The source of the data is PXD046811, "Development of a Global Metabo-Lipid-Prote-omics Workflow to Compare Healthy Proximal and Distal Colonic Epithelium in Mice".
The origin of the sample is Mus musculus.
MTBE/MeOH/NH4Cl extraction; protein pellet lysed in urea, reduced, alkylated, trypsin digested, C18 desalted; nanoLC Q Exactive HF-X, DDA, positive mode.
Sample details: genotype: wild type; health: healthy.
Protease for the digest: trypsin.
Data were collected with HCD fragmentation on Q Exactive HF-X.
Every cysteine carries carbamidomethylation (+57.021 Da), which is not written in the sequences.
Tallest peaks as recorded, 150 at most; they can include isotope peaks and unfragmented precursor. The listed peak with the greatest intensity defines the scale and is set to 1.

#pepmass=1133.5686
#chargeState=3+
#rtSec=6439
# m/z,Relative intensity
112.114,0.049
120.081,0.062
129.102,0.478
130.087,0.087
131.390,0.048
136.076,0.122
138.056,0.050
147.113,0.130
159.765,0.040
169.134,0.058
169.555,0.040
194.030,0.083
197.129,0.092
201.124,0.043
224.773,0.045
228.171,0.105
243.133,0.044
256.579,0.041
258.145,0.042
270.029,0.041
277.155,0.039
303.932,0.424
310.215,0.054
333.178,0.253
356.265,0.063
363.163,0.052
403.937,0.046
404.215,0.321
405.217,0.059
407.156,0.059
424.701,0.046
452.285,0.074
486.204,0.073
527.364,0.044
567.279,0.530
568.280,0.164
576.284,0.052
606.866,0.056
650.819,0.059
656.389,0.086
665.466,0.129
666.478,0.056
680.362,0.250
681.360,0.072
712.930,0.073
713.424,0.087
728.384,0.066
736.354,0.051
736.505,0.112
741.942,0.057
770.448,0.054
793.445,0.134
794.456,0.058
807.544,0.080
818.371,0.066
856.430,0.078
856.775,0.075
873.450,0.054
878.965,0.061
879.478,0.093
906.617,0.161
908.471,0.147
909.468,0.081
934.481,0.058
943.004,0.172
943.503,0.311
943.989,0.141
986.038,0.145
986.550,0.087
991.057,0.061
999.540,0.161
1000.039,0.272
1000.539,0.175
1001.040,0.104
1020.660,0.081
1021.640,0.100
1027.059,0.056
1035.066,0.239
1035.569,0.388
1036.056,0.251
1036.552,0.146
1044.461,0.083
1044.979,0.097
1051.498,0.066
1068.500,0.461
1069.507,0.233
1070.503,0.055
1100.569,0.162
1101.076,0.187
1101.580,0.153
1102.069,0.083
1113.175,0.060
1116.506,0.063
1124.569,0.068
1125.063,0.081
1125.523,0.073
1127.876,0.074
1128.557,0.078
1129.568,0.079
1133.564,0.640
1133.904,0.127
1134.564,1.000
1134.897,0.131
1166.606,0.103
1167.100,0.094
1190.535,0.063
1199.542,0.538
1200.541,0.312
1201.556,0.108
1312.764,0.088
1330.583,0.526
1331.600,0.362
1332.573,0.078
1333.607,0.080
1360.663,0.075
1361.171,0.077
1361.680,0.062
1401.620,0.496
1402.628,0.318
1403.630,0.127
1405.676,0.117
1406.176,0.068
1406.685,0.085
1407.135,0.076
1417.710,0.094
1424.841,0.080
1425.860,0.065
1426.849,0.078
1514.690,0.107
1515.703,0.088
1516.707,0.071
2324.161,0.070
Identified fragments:
  147.113 y1
  333.178 y3
  404.215 y4
  567.279 y5
  680.362 y6
  793.445 y7
  908.471 y8
  1068.500 y9
  1199.542 y10
  1330.583 y11
  1401.620 y12
  1514.690 y13
  1044.461 y19++
  228.171 b2
  356.265 b3
  665.466 b6
  736.505 b7
  807.544 b8
  906.617 b9
  1020.660 b10
  656.389 b13++
  1424.841 b14
  712.930 b14++
  943.004 b19++
  999.540 b20++
  1035.066 b21++
  1100.569 b22++
  129.102 y1-H2O
  130.087 y1-NH3
  258.145 y2-H2O
  934.481 b19-NH3++
  1127.876 precursor-NH3+++
  1133.564 precursor+++
  169.134 internal-PV-CO
  197.129 internal-PV
  243.133 internal-EL
  277.155 internal-IY
  310.215 internal-PVI
  452.285 internal-PVIAA
  136.076 imm Y
  405.217 y4 iso1
  568.280 y5 iso1
  681.360 y6 iso1
  909.468 y8 iso1
  943.503 b19++ iso1
  1000.039 b20++ iso1
  1000.539 b20++ iso2
  1001.040 b20++ iso3
  1035.569 b21++ iso1
  1069.507 y9 iso1
  1070.503 y9 iso2
  1101.076 b22++ iso1
  1101.580 b22++ iso2
  1133.904 precursor+++ iso1
  1200.541 y10 iso1
  1402.628 y12 iso1
  1403.630 y12 iso2
  1515.703 y13 iso1
  1516.707 y13 iso2
Candidates:
1. VKKPVIAAVNGYALGGGCELAMMCDIIYAGEK, 99%
Modified residues: only the fixed ones
Chemical formula: C149H244N38O44S4
Mass error: -2.0 ppm
Intensity explained: 61%
Cleavages seen: 21 of 31
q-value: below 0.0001
Protein's organism: Mus musculus
Neutral mass: 3397.684 Da
Order not fixed by the main ion series: V1-K2, P4-I6, G11-A13, G15-E19, G30-E31